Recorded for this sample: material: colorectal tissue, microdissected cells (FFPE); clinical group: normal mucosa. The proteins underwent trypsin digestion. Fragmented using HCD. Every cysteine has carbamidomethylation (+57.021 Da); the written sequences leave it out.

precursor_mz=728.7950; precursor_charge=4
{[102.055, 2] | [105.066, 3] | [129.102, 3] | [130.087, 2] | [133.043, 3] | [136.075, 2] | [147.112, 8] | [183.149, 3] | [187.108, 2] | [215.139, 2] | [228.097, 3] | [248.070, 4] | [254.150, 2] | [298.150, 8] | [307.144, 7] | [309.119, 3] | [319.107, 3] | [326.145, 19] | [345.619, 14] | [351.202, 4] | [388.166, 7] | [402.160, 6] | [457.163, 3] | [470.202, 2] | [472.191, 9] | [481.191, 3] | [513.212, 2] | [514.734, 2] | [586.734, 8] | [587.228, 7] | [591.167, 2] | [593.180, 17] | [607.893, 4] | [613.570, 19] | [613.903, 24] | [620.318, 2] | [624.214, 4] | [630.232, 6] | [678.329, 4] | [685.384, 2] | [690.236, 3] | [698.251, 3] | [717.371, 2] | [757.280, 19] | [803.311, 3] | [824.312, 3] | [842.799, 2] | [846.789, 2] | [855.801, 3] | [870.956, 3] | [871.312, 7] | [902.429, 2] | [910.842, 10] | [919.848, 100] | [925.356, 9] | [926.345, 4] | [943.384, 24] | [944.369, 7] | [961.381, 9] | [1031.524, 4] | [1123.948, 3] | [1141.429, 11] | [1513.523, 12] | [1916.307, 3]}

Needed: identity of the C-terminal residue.
Lysine, written K.

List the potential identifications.
SCACNPLGTIPGGNPCDSETGHCYCK (99%)

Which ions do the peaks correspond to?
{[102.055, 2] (Imm-E) | [105.066, 3] (unknown) | [129.102, 3] (y1-H2O) | [130.087, 2] (y1-NH3) | [133.043, 3] (Imm-C(cam)) | [136.075, 2] (Imm-Y) | [147.112, 8] (y1) | [183.149, 3] (unknown) | [187.108, 2] (unknown) | [215.139, 2] (TI internal) | [228.097, 3] (unknown) | [248.070, 4] (b2) | [254.150, 2] (unknown) | [298.150, 8] (unknown) | [307.144, 7] (y2) | [309.119, 3] (y7^3) | [319.107, 3] (b3) | [326.145, 19] (PGGN internal) | [345.619, 14] (unknown) | [351.202, 4] (unknown) | [388.166, 7] (unknown) | [402.160, 6] (unknown) | [457.163, 3] (unknown) | [470.202, 2] (y3) | [472.191, 9] (unknown) | [481.191, 3] (unknown) | [513.212, 2] (unknown) | [514.734, 2] (unknown) | [586.734, 8] (unknown) | [587.228, 7] (unknown) | [591.167, 2] (unknown) | [593.180, 17] (b5) | [607.893, 4] (unknown) | [613.570, 19] (y16^3) | [613.903, 24] (y16^3 13C) | [620.318, 2] (unknown) | [624.214, 4] (unknown) | [630.232, 6] (y4) | [678.329, 4] (unknown) | [685.384, 2] (unknown) | [690.236, 3] (b6) | [698.251, 3] (unknown) | [717.371, 2] (unknown) | [757.280, 19] (y12^2) | [803.311, 3] (b7) | [824.312, 3] (y6) | [842.799, 2] (y14^2) | [846.789, 2] (unknown) | [855.801, 3] (unknown) | [870.956, 3] (unknown) | [871.312, 7] (y15^2) | [902.429, 2] (unknown) | [910.842, 10] (y16-H2O^2) | [919.848, 100] (y16^2) | [925.356, 9] (y7) | [926.345, 4] (unknown) | [943.384, 24] (b9-H2O) | [944.369, 7] (b9-NH3) | [961.381, 9] (b9) | [1031.524, 4] (unknown) | [1123.948, 3] (unknown) | [1141.429, 11] (y9) | [1513.523, 12] (y12) | [1916.307, 3] (unknown)}

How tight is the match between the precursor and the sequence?
Theoretical m/z = 728.7936, thus error = +2.0 ppm.

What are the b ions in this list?
b2, b3, b5, b6, b7 and b9.

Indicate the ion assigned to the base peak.
The peak at m/z 919.848 belongs to y16^2, i.e. the last 16 residues (PGGNPCDSETGHCYCK), charge 2+.

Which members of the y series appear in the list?
y1, y2, y3, y4, y6, y7, y9, y12, y14, y15 and y16.